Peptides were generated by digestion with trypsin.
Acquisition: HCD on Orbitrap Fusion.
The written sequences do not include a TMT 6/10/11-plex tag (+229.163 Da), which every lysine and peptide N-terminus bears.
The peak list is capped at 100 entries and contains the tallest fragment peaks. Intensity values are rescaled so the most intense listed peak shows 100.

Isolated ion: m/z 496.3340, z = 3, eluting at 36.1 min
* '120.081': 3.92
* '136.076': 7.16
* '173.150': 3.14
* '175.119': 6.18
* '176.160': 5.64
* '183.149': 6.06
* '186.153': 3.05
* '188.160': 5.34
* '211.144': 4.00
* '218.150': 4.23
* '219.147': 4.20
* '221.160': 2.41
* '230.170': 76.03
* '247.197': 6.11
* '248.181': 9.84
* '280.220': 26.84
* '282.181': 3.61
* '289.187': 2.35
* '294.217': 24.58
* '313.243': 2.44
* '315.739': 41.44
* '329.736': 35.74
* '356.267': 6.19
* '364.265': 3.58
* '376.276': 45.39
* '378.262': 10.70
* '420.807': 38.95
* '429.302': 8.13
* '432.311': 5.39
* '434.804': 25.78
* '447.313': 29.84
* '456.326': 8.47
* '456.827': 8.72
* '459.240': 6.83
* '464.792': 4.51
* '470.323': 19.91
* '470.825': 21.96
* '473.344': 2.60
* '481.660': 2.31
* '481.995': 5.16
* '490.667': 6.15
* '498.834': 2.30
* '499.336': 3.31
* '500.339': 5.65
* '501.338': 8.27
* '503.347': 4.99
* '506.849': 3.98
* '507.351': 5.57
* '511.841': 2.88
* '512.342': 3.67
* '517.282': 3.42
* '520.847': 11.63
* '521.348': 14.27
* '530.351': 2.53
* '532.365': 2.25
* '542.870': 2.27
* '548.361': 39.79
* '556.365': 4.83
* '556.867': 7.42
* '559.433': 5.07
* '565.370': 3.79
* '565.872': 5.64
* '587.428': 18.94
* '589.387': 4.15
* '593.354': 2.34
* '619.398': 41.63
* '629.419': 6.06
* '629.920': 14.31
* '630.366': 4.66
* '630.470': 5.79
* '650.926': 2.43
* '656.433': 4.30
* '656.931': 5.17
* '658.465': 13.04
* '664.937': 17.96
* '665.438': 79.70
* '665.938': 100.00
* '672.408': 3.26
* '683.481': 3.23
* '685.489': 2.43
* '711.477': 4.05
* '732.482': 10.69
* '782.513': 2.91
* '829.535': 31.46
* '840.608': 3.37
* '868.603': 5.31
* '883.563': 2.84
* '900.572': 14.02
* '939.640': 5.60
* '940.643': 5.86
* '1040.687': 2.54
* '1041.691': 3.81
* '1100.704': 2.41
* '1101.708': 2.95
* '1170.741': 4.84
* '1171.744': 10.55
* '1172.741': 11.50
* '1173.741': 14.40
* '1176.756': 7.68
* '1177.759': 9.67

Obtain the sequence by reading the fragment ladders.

With m/z 496.3340 and charge 3+, the precursor has a neutral mass of 1485.980 Da.

With water plus a proton (19.018) as the starting point, the y ladder from the C-terminus reads:
y1 376.276: +357.258 = K(+229.16)
y2 447.313: +71.037 = A
y3 548.361: +101.048 = T
y4 619.398: +71.037 = A
y5 732.482: +113.084 = L/I
y6 829.535: +97.053 = P
y7 900.572: +71.037 = A
Between the last y ion and the whole peptide (MH+): 586.42 = K(+229.16) with the terminal +229.16

b series, N-terminal end first, starting from the mass of a proton (1.007):
b1 587.428: +586.421 = K(+229.16) with the terminal +229.16
b2 658.465: +71.037 = A
b4 868.603: +210.138 = a gap, perhaps L/I + P
b5 939.640: +71.037 = A
b6 1040.687: +101.047 = T
Gap between the last b ion and the whole peptide (MH+, less water): 428.29 = a gap, perhaps A + K(+229.16)

This spectrum was matched to KAPLATAK, which has a computed mass of 1485.985 Da. Telling L from I takes more than these masses.

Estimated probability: 99%
Annotated peaks:
| m/z | ion |
|---|---|
| 230.170 | cleaved tag |
| 282.181 | internal-APL |
| 294.217 | b1++ |
| 329.736 | b2++ |
| 376.276 | y1 |
| 378.262 | b3++ |
| 429.302 | y2-H2O |
| 434.804 | b4++ |
| 447.313 | y2 |
| 470.323 | b5++ |
| 470.825 | b5++ M+1 |
| 511.841 | b6-H2O++ |
| 512.342 | b6-H2O++ M+1 |
| 520.847 | b6++ |
| 521.348 | b6++ M+1 |
| 530.351 | y3-H2O |
| 548.361 | y3 |
| 556.365 | b7++ |
| 559.433 | a1 |
| 587.428 | b1 |
| 619.398 | y4 |
| 630.470 | a2 |
| 658.465 | b2 |
| 732.482 | y5 |
| 829.535 | y6 |
| 840.608 | a4 |
| 868.603 | b4 |
| 900.572 | y7 |
| 939.640 | b5 |
| 940.643 | b5 M+1 |
| 1040.687 | b6 |